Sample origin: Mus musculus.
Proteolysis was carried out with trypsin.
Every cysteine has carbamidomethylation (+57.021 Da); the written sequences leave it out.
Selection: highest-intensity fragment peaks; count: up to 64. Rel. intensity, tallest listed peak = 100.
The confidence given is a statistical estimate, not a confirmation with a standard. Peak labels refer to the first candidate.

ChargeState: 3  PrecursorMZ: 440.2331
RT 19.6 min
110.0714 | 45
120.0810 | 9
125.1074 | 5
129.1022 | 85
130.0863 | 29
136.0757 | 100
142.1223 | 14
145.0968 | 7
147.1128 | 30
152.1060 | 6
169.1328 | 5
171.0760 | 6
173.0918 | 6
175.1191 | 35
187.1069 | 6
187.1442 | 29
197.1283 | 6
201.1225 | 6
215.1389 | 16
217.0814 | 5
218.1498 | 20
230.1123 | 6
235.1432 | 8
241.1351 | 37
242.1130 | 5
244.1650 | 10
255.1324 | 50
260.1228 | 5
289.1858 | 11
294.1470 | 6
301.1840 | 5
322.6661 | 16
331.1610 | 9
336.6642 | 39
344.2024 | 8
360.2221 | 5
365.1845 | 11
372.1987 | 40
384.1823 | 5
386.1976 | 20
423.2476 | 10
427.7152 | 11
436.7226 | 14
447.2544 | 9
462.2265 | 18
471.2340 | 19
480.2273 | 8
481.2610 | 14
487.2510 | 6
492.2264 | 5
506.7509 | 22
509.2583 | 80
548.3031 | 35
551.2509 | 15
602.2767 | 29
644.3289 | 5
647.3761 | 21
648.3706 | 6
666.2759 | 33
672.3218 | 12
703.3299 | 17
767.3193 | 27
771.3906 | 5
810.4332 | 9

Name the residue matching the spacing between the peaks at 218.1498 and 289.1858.
The difference is 71.0360, which corresponds to alanine (A), residue mass 71.0371.

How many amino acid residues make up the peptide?
13 residues.

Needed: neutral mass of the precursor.
The calculation (m/z − 1.00728) × 3 returns 1317.677 Da.

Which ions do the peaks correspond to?
| m/z | ion |
|---|---|
| 110.0714 | immonium H |
| 129.1022 | y1-H2O |
| 130.0863 | y1-NH3 |
| 136.0757 | immonium Y |
| 145.0968 | y3^2+ |
| 147.1128 | y1 |
| 201.1225 | y2-NH3 |
| 218.1498 | y2 |
| 230.1123 | internal SAA |
| 242.1130 | internal TSA-H2O |
| 255.1324 | b5^2+ |
| 260.1228 | internal TSA |
| 289.1858 | y3 |
| 331.1610 | internal TSAA |
| 336.6642 | b6^2+ |
| 344.2024 | a4 |
| 360.2221 | y4 |
| 372.1987 | b4 |
| 386.1976 | b7^2+ |
| 427.7152 | b8-H2O^2+ |
| 436.7226 | b8^2+ |
| 447.2544 | y5 |
| 471.2340 | b9-H2O^2+ |
| 481.2610 | a5 |
| 492.2264 | b5-NH3 |
| 506.7509 | b10-H2O^2+ |
| 509.2583 | b5 |
| 548.3031 | y6 |
| 644.3289 | a6 |
| 647.3761 | y7 |
| 672.3218 | b6 |
| 771.3906 | b7 |
| 810.4332 | y8 |

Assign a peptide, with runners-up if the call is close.
1. RASGHYVTSAAAK: 99%
Probable co-eluting peptide: LTDADAM[Oxidation]K, charge 2, m/z 440.71; its peaks: b2 215.1389, y2 294.1470, y3 365.1845, y5 551.2509, y6 666.2759, y7 767.3193